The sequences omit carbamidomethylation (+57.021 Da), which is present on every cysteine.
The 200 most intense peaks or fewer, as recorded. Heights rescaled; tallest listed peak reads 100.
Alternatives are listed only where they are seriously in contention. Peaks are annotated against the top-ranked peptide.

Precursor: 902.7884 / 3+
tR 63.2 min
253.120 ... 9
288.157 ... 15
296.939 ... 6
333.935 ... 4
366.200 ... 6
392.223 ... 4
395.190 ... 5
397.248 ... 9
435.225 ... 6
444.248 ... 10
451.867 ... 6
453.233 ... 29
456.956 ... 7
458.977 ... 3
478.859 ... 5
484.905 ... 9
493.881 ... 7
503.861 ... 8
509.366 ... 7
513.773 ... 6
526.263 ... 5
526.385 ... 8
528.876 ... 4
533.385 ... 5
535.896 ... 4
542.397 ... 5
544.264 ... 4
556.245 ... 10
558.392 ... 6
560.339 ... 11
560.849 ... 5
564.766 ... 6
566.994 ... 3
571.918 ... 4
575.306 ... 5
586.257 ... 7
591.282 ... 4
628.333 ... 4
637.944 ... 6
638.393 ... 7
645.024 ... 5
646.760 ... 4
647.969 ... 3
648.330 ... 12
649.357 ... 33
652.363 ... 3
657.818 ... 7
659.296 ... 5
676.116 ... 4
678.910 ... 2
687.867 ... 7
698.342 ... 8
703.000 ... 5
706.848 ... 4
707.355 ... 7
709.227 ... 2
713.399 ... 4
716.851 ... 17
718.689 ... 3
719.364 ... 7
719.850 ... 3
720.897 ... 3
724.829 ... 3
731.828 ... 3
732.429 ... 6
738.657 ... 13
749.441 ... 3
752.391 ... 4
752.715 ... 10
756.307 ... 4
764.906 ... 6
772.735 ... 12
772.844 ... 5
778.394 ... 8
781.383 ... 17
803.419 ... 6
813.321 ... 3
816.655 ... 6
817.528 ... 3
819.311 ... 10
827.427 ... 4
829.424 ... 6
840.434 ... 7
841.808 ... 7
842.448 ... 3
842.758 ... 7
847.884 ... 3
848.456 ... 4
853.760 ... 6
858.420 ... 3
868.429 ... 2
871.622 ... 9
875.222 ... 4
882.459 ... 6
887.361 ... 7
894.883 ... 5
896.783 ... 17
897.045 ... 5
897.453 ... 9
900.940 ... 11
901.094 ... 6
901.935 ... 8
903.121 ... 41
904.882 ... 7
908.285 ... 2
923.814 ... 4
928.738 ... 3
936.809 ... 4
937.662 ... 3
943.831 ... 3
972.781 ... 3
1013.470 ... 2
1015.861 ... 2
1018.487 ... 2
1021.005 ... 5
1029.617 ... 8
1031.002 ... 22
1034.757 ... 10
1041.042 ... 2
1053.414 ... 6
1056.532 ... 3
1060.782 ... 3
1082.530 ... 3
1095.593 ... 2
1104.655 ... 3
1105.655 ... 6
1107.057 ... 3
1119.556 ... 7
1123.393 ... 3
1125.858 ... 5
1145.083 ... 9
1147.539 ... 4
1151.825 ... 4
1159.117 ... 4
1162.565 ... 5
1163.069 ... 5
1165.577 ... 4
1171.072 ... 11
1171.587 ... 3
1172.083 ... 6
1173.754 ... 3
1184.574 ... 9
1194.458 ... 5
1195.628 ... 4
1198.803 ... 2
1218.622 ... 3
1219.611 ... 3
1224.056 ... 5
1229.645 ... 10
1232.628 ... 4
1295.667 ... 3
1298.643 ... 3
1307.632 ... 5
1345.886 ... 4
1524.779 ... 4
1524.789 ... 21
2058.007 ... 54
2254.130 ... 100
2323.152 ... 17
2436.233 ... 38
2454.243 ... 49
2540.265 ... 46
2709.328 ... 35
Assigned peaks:
mz,ion
253.120,y2
366.200,y3
453.233,y4
649.357,y6
778.394,y7
1295.667,y11
648.330,y11 2+
1232.628,y22 2+
544.264,b5
659.296,b6
564.766,b10 2+
1524.789,b14
827.427,b15 2+
900.940,b16 2+
2058.007,b18
2254.130,b20
1171.072,b21 2+
2454.243,b22
435.225,y4-H2O
526.263,b5-H2O
556.245,b10-NH3 2+
591.282,b11-H2O 2+
1021.005,b18-NH3 2+
2323.152,b21-H2O
1162.565,b21-NH3 2+
2436.233,b22-H2O
1218.622,b22-H2O 2+
896.783,precursor-H2O 3+
288.157,int(SLS)
444.248,int(TVDK)
1163.069,b21-NH3 2+ isotope
Peptide call: QNTTVDKPEDAIVIEM[Oxidation]KEPVSLSF, probable
PTMs: oxidation on M16
Calculated mass: 2705.3470 Da
Error: -1.3 ppm
Explained intensity: 38%
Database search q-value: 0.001
From protein: Proliferating cellular nuclear antigen 1 (PCNA, Q9M7Q7)
Position in protein: 184-207
Taxon: Arabidopsis thaliana
Cleavage: one end was not made by the enzyme
Stretches of unproven order: Q1-N2, T3-V5, K7-D10, A11-V13, P19-V20, S23-F24

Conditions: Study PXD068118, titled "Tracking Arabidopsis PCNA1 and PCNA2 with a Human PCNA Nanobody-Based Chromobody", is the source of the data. Sampled organism(s): Arabidopsis thaliana. Peptides were generated by digestion with trypsin. The instrument in this experiment was timsTOF Pro 2.